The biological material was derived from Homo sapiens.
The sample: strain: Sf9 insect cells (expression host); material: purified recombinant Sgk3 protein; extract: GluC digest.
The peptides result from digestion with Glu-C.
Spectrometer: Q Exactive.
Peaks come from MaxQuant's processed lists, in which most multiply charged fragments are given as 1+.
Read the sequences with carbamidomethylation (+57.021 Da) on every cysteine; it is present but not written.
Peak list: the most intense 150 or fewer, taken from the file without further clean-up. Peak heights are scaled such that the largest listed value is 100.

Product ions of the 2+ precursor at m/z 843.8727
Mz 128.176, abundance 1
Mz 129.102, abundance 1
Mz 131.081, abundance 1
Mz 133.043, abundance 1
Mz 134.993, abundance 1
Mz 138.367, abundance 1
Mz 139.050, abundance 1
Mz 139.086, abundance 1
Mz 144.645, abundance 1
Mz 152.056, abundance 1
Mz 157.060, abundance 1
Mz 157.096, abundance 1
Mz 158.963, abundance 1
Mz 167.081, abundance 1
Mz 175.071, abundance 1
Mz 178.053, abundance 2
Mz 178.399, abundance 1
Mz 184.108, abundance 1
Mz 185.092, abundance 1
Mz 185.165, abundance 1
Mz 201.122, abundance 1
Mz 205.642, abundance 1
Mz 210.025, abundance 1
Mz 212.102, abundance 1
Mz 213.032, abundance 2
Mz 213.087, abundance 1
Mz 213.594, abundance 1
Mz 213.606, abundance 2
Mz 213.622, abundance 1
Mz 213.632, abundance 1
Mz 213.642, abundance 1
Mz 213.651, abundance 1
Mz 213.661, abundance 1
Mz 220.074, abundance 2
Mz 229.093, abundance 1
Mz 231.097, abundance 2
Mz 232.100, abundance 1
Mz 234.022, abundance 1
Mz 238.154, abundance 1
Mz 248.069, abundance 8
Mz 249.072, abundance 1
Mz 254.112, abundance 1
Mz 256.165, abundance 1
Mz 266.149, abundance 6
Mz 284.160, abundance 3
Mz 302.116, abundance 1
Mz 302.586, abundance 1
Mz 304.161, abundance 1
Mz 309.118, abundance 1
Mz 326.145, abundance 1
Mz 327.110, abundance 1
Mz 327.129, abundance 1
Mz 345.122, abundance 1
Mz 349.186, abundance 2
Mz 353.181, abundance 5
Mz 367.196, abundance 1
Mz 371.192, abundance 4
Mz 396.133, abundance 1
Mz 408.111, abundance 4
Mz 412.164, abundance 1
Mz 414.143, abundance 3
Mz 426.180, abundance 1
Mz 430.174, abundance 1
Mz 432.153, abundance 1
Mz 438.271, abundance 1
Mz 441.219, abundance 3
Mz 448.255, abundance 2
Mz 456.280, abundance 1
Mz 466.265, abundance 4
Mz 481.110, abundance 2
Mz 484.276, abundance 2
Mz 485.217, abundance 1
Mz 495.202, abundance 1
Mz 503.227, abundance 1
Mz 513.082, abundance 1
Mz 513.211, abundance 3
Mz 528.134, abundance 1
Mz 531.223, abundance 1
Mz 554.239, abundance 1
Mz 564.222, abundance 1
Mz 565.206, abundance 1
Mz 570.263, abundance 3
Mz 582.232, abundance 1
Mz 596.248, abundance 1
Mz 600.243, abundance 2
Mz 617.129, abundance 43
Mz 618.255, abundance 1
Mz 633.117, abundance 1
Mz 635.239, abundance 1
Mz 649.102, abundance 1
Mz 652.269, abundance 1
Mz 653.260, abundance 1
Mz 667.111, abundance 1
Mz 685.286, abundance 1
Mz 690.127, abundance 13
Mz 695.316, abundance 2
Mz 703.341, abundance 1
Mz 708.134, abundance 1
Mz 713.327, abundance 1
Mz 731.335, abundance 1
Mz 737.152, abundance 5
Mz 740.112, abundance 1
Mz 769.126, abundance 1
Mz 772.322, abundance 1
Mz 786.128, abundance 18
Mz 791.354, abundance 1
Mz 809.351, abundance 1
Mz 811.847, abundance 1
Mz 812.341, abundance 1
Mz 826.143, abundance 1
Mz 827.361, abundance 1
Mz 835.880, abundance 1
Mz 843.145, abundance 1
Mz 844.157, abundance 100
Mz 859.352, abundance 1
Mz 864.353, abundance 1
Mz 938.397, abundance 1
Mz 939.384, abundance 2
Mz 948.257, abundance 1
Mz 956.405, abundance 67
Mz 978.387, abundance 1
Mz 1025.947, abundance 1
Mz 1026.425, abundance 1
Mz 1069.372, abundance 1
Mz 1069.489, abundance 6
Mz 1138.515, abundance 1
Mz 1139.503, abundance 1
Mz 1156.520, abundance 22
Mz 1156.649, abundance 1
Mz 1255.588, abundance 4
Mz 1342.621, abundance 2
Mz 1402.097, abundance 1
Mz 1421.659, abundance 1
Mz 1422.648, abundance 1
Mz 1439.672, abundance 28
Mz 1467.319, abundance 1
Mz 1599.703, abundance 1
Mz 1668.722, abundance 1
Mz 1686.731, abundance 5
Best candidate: SCPSVSIPSSDEHRE
Certainty: 0.99
Mods: only the fixed ones | Calculated mass: 1685.7315 Da | Error: -0.4 ppm | Matched intensity: 45% | Backbone bonds with an ion: 13 of 14 | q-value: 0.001 | Protein match: Serine/threonine-protein kinase Sgk3 (SGK3, Q96BR1) | Taxon: Homo sapiens | Measured neutral mass: 1685.731 Da | Residues whose order the peaks leave open: R14-E15
Identified fragments: {"133.043": "imm C(cam)", "157.060": "SS-H2O internal", "157.096": "PS-CO internal", "167.081": "PS-H2O internal", "175.071": "SS internal", "185.092": "PS internal", "201.122": "SI internal", "220.074": "a2", "248.069": "b2", "249.072": "b2 13C", "266.149": "PSV-H2O internal", "284.160": "PSV internal", "304.161": "y2", "327.110": "b3-H2O", "345.122": "b3", "371.192": "PSVS internal", "414.143": "b4-H2O", "432.153": "b4", "441.219": "y3", "484.276": "PSVSI internal", "503.227": "a5", "513.211": "b5-H2O", "531.223": "b5", "570.263": "y4", "600.243": "b6-H2O", "618.255": "b6", "685.286": "y5", "703.341": "a7", "713.327": "b7-H2O", "731.335": "b7", "772.322": "y6", "791.354": "y14-H2O^2", "859.352": "y7", "938.397": "y8-H2O", "939.384": "y8-NH3", "956.405": "y8", "1069.489": "y9", "1138.515": "y10-H2O", "1139.503": "y10-NH3", "1156.520": "y10", "1255.588": "y11", "1342.621": "y12", "1421.659": "y13-H2O", "1439.672": "y13", "1599.703": "y14", "1686.731": "precursor"}